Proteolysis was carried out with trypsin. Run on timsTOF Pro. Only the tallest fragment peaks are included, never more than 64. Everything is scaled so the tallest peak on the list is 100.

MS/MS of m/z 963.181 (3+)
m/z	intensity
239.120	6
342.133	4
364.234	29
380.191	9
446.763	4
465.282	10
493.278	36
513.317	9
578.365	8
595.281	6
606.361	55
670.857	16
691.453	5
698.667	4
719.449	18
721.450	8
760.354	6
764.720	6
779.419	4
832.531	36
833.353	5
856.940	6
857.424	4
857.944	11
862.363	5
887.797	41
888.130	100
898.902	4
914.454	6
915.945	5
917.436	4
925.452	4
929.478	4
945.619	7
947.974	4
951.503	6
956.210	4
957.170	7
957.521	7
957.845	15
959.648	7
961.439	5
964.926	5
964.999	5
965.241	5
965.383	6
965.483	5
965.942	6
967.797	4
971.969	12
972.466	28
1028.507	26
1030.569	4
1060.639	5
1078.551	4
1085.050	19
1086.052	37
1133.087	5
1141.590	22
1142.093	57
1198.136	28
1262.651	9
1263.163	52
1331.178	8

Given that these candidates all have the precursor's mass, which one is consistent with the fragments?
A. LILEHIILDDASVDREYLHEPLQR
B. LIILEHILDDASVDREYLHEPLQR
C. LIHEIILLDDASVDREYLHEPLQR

Option C: LIHEIILLDDASVDREYLHEPLQR. Match counts for b and y ions: 15 for A, 13 for B and 19 for C.

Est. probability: 0.99
Fragment assignments: 513.317 y4+, 779.419 y6+, 670.857 y10++, 856.940 y14++, 914.454 y15++, 971.969 y16++, 1028.507 y17++, 1085.050 y18++, 1141.590 y19++, 1198.136 y20++, 1262.651 y21++, 1331.178 y22++, 887.797 y22+++, 364.234 b3+, 493.278 b4+, 606.361 b5+, 719.449 b6+, 832.531 b7+, 945.619 b8+, 1060.639 b9+, 1133.087 y19-NH3++, 465.282 a4+, 578.365 a5+, 691.453 a6+, 957.170 p-H2O+++, 957.521 p-NH3+++, 380.191 int(IHE), 888.130 y22+++ M+1, 1142.093 y19++ M+1